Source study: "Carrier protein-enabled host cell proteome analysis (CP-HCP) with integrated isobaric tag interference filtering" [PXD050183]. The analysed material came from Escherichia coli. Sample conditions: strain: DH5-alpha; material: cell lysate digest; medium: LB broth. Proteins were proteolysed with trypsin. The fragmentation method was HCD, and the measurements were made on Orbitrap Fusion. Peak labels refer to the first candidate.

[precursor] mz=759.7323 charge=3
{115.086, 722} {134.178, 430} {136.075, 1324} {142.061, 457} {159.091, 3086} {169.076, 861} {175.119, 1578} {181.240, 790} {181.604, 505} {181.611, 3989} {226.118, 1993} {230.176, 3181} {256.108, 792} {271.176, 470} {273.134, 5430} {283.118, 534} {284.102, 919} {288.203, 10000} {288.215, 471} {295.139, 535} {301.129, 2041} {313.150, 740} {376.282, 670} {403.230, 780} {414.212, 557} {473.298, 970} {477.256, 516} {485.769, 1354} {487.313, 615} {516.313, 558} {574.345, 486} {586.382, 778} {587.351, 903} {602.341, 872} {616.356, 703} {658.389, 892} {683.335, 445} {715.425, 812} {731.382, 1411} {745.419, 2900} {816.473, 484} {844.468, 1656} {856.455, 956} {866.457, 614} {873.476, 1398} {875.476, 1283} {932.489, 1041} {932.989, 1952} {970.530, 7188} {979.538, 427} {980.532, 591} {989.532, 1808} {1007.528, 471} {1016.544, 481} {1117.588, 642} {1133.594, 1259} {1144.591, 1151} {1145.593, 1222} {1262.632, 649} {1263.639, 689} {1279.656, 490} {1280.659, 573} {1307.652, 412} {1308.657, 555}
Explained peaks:
288.203	y2
970.530	y9
273.134	a2
159.091	imm. W
745.419	y7
301.129	b2
226.118	int. PQ
932.989	y14(2+)+i
175.119	y1
873.476	y8
485.769	y9(2+)
136.075	imm. Y
1133.594	y10
1145.593	b7+i
1144.591	b7
932.489	y14(2+)
856.455	y8-NH3
284.102	b2-NH3
587.351	y5
658.389	y6
403.230	y3
313.150	int. PQS
1263.639	y11+i
1262.632	y11
866.457	y13-NH3(2+)
1280.659	a8+i
516.313	y4
414.212	b3
1308.657	b8+i
295.139	int. PQS-H2O
283.118	b2-H2O
477.256	y9-NH3(2+)
1279.656	a8
271.176	y2-NH3
1307.652	b8
ID: NWIDK(+229.16)EEYPQSAAIDLR (confident)
PTMs: a TMT 6/10/11-plex tag on K5
Molecular formula: C99[13C]4H158N25[15N]O32
Monoisotopic mass: 2276.1640 Da
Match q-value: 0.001
Precursor neutral mass: 2276.175 Da